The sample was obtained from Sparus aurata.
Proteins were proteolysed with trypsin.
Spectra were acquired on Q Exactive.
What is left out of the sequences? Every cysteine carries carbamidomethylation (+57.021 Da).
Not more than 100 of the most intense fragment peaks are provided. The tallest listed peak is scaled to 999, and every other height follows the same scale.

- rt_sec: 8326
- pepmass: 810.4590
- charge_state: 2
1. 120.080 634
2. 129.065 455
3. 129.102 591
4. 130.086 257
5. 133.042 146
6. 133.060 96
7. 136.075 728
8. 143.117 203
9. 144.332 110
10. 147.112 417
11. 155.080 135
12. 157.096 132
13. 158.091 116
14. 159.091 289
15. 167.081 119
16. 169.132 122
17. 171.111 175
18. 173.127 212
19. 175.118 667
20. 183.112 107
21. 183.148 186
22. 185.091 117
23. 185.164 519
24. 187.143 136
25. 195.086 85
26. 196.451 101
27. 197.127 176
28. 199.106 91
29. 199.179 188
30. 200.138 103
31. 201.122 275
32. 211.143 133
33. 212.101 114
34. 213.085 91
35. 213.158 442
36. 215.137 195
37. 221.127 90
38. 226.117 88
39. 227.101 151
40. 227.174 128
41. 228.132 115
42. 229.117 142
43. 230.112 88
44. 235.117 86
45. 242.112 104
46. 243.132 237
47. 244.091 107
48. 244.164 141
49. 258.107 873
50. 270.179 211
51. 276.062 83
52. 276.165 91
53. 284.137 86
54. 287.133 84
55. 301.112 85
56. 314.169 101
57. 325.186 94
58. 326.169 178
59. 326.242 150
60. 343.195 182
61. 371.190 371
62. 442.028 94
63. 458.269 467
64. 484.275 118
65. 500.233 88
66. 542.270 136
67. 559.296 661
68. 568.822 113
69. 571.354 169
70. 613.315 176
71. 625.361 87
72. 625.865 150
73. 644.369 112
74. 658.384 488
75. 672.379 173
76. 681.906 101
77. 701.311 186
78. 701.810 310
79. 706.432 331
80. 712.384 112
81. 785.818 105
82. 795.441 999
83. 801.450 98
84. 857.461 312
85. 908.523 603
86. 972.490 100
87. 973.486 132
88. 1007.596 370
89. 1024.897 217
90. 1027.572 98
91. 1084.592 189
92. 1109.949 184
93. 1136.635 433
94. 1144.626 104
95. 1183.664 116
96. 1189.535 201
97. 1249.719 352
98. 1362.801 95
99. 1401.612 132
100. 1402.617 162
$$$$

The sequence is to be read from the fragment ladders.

The neutral mass is 1618.903 Da for the 2+ precursor at m/z 810.4590.

y series | from C-terminus | start H2O + H+ (19.018):
y1 175.118: +156.100 = R
y ion 458.269: +283.151 = tentatively P + W, order unknown
y ion 571.354: +113.085 = L/I
y ion 658.384: +87.030 = S
y ion 795.441: +137.057 = H
y ion 908.523: +113.082 = L/I
y ion 1007.596: +99.073 = V
y ion 1136.635: +129.039 = E
y ion 1249.719: +113.084 = L/I
y ion 1362.801: +113.082 = L/I
Subtracting the last y ion from MH+: 257.11 = tentatively A + W, or E + Q, order unknown

b ladder, starting at 1.007 for a proton, read from the N-terminus:
b ion 129.065: +128.058 = tentatively Q, or A + G, order unknown
b ion 258.107: +129.042 = E
b ion 371.190: +113.083 = L/I
b ion 484.275: +113.085 = L/I
b ion 613.315: +129.040 = E
b ion 712.384: +99.069 = V

Combined: [128.058 Da]ELLEVLHSL[283.151 Da]R. These steps give only the mass of each gap. Any L could be I.

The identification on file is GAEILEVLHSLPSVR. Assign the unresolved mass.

Gap 128.058 -> GA (128.059)
Gap 283.151 -> PSV (283.153)
Peptide mass: 1618.904 Da (calculated).

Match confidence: 99%
Assignments: {"129.065": "b2", "158.091": "y1-17", "175.118": "y1", "230.112": "a3", "258.107": "b3", "314.169": "internal AEI", "343.195": "a4", "371.190": "b4", "458.269": "y4", "484.275": "b5", "568.822": "y10(2+)", "571.354": "y5", "613.315": "b6", "625.361": "y11(2+)", "658.384": "y6", "681.906": "y12(2+)", "712.384": "b7", "795.441": "y7", "801.450": "precursor-18(2+)", "908.523": "y8", "1007.596": "y9", "1136.635": "y10", "1144.626": "b11-18", "1249.719": "y11", "1362.801": "y12"}